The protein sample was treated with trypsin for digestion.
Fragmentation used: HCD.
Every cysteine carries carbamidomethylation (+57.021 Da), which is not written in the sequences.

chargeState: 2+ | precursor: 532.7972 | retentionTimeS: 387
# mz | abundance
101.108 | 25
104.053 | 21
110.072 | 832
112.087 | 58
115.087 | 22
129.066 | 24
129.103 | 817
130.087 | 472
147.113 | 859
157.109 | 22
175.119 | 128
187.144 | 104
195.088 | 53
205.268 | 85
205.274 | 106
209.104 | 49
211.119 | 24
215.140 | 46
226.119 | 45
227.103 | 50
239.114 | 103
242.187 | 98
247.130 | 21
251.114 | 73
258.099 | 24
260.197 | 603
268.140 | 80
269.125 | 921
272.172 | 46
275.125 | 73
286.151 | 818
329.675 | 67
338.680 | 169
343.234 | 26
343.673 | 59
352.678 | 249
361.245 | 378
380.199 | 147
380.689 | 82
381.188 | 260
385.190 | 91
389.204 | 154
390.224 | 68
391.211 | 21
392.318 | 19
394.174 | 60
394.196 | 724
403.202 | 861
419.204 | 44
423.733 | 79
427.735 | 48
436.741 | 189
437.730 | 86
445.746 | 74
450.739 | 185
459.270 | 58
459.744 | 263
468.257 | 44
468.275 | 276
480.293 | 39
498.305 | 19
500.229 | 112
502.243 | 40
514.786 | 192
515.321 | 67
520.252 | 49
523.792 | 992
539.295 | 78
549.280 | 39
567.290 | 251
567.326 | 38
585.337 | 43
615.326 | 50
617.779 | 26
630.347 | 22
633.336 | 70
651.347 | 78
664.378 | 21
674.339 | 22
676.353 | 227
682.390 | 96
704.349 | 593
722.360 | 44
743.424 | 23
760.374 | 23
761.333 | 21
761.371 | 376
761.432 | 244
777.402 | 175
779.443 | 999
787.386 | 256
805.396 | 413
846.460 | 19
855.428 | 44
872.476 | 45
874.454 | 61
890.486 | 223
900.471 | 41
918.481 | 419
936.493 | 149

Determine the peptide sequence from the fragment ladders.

A precursor at m/z 532.7972 with charge 2+ means a neutral mass of 1063.580 Da.

y-ion series, C-terminus onward, starting at 19.018 (water plus a proton):
y1 147.113: +128.095 = K
y2 260.197: +113.084 = L/I
y3 361.245: +101.048 = T
y4 498.305: +137.060 = H
y5 585.337: +87.032 = S
y6 682.390: +97.053 = P
y7 779.443: +97.053 = P
Subtracting the last y ion from MH+: 285.14 = perhaps E + R, or V + W (order unknown)

b ions in order from the N-terminus, measured from a proton (1.007):
b2 286.151: +285.144 = perhaps E + R, or V + W (order unknown)
b? 567.290: +281.139 = a gap, left open
b? 704.349: +137.059 = H
b? 805.396: +101.047 = T
b? 918.481: +113.085 = L/I
Remainder from the last b ion to MH+ minus water: 128.10 = K

Combined: (285.144 Da)PPSHTLK. These steps give only the mass of each gap. Any L could be I.

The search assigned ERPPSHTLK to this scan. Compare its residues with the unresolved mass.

The gap of 285.144 is ER, calculated 285.144.
Its calculated mass is 1063.577 Da, and the precursor gives 1063.580.

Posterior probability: 0.99
Peaks accounted for:
ion	m/z
immonium K	101.108
immonium H	110.072
immonium R-17	112.087
y1-18	129.103
y1-17	130.087
y1	147.113
int. TL-28	187.144
int. HT-28	211.119
int. TL	215.140
int. HT	239.114
y2-18	242.187
y2	260.197
b2-18	268.140
b2-17	269.125
b2	286.151
y3-18	343.234
b6-18^2	343.673
b6^2	352.678
y3	361.245
y7^2	390.224
b7-18^2	394.196
b7^2	403.202
int. PPSH	419.204
b8-18^2	450.739
y8-18^2	459.270
b8^2	459.744
y8^2	468.275
y4-18	480.293
y4	498.305
int. PPSHT	520.252
p-18^2	523.792
a5	539.295
b5-18	549.280
b5	567.290
y5-18	567.326
y5	585.337
int. PPSHTL	633.336
y6-18	664.378
a6	676.353
y6	682.390
b6	704.349
y7-18	761.432
a7	777.402
y7	779.443
b7-18	787.386
b7	805.396
a8	890.486
b8-18	900.471
b8	918.481